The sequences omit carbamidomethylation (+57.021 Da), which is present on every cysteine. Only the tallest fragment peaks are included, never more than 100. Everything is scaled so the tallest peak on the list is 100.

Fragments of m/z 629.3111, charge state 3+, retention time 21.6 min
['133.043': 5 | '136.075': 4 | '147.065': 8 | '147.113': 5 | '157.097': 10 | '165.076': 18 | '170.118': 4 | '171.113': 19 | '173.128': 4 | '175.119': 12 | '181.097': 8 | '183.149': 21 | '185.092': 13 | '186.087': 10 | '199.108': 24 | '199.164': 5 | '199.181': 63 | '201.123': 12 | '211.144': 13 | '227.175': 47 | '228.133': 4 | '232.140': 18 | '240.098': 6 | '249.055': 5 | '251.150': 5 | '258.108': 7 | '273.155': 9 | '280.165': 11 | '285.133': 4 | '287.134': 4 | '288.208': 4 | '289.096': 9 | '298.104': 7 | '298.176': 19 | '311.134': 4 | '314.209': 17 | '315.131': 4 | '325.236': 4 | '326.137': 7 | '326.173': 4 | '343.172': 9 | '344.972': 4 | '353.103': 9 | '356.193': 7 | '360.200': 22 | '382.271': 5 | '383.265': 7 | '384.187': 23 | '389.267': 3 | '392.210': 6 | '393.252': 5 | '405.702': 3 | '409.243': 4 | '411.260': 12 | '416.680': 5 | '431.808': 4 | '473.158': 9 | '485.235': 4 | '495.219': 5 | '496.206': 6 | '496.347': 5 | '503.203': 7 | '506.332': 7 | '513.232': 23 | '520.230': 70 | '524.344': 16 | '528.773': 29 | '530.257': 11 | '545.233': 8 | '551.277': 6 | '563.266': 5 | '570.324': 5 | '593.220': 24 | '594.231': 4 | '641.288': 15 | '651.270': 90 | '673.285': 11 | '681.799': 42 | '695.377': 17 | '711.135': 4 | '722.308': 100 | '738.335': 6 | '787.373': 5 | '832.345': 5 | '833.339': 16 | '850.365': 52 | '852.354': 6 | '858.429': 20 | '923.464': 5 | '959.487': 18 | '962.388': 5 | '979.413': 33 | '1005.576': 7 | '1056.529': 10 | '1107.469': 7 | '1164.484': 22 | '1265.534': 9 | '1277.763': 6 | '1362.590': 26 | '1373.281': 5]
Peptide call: ILSPLPTGQEQAMCQGR
Confidence in the match: 99%
Modifications: only the fixed ones | Theoretical neutral mass: 1884.9186 Da | Mass error: -3.8 ppm | Bonds covered: 15 of 16 | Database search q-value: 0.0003 | Neutral mass: 1884.911 Da | Residues whose order the peaks leave open: none
Annotated peaks:
  133.043 Imm-C(cam)
  157.097 internal-SP-CO
  171.113 internal-PT-CO
  175.119 y1
  181.097 internal-PT-H2O
  183.149 internal-PL-CO
  185.092 internal-SP
  186.087 internal-GQ
  199.108 internal-PT
  199.181 a2
  211.144 internal-PL
  227.175 b2
  232.140 y2
  240.098 internal-QE-H2O
  258.108 internal-QE
  287.134 internal-TGQ
  289.096 internal-CQ
  314.209 b3
  315.131 internal-GQE
  326.137 y5^2
  343.172 y3-NH3
  360.200 y3
  383.265 a4
  384.187 internal-PTGQ
  393.252 b4-H2O
  409.243 internal-PLPT
  411.260 b4
  496.347 a5
  503.203 y4-NH3
  506.332 b5-H2O
  513.232 internal-PTGQE
  520.230 y4
  524.344 b5
  545.233 y9-H2O^2
  641.288 internal-PTGQEQ
  651.270 y5
  673.285 y12-NH3^2
  681.799 y12^2
  722.308 y6
  738.335 y13^2
  833.339 y7-NH3
  850.365 y7
  962.388 y8-NH3
  979.413 y8
  1107.469 y9
  1164.484 y10
  1265.534 y11
  1362.590 y12
Another precursor seems to contribute: ISPTYGFVSGTK (2+), giving y1 147.113, b2 201.123, b3 298.176, y7 695.377, y9 959.487, y10 1056.529

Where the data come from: The proteins were cleaved with trypsin. These are HCD spectra acquired on Q Exactive.